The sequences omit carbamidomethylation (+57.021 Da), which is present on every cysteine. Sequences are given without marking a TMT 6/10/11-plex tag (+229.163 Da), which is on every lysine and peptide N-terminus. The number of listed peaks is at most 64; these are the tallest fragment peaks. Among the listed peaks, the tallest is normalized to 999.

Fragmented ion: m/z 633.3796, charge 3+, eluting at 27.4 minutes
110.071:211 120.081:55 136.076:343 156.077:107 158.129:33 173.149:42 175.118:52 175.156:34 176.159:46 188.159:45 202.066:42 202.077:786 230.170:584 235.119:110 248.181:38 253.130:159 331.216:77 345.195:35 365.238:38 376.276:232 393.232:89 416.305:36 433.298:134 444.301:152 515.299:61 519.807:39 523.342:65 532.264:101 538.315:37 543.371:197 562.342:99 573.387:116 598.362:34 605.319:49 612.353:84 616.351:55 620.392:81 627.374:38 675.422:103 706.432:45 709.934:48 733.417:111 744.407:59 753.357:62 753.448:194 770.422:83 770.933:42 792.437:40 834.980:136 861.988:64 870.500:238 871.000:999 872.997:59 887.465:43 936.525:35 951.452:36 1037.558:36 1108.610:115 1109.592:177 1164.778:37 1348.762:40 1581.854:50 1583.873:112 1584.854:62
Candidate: YSGSELKLEGK
ID confidence: almost certain
Formula: C77[13C]12H147N16[15N]3O25
Theoretical neutral mass: 1897.1129 Da
Precursor mass error: +2.1 ppm
Intensity explained: 30%
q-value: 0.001
Order taken from the database: G3-E5, L6-K7
Labelled peaks:
376.276 → y1
433.298 → y2
562.342 → y3
675.422 → y4
573.387 → y6²⁺
709.934 → y9²⁺
753.448 → y10²⁺
393.232 → b1
753.357 → b5
612.353 → b7²⁺
733.417 → b9²⁺
365.238 → a1
627.374 → prec-H2O³⁺
136.076 → imm. Y
230.170 → whole tag

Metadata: Sample source (organism): Chryseobacterium sp. P567. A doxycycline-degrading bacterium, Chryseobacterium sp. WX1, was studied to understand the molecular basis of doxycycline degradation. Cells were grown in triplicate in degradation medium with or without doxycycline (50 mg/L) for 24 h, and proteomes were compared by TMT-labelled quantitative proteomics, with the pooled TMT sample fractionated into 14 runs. Sample conditions: strain: WX1; material: cells; time: 24 h; medium: doxycycline degradation medium. The protease used was trypsin. Run on Orbitrap Exploris 480, fragmented with HCD.